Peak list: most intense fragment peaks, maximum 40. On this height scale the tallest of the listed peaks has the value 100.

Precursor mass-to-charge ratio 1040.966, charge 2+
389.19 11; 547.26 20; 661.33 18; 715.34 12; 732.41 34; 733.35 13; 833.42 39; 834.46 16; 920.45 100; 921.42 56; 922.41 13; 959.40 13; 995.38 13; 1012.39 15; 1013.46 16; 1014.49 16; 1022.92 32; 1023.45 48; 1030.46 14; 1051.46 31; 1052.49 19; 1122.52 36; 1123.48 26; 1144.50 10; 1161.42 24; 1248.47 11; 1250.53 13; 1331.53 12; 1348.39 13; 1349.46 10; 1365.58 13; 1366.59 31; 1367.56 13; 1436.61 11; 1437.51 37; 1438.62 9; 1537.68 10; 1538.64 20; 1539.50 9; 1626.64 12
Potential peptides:
1. ANAAQ[Deamidated]STADQAMSTANSANQK - 45%
2. AN[Deamidated]AAQSTADQAMSTANSANQK - 35%
3. ANAAQSTADQ[Deamidated]AMSTANSANQK - 5%
The site of the modification is ambiguous.
Measured neutral mass: 2079.917 Da
Ions assigned (best match): 389.19 is y3 | 547.26 is y5 | 661.33 is y6 | 715.34 is y7-NH3 | 732.41 is y7 | 733.35 is y7 M+1 | 833.42 is y8 | 834.46 is y8 M+1 | 920.45 is y9 | 921.42 is y9 M+1 | 959.40 is b10 | 1012.39 is b11-H2O | 1013.46 is b11-NH3 | 1030.46 is b11 | 1051.46 is y10 | 1052.49 is y10 M+1 | 1122.52 is y11 | 1123.48 is y11 M+1 | 1144.50 is b12-NH3 | 1161.42 is b12 | 1248.47 is b13 | 1250.53 is y12 | 1331.53 is b14-H2O | 1365.58 is y13 | 1436.61 is y14 | 1537.68 is y15

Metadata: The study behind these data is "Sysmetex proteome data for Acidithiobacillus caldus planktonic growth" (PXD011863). Taxon: Acidithiobacillus caldus. Part of a biomining project studying planktonic and mineral-attached (biofilm) cells of acidophilic bacteria during chalcopyrite bioleaching, alone or in combinations and inoculation orders. This dataset holds proteomes of planktonic Acidithiobacillus caldus cells. The sample: material: planktonic cells. Proteins were cut into peptides with trypsin. Data acquired on LTQ Orbitrap Elite. Fragment tolerance: 0.5 m/z.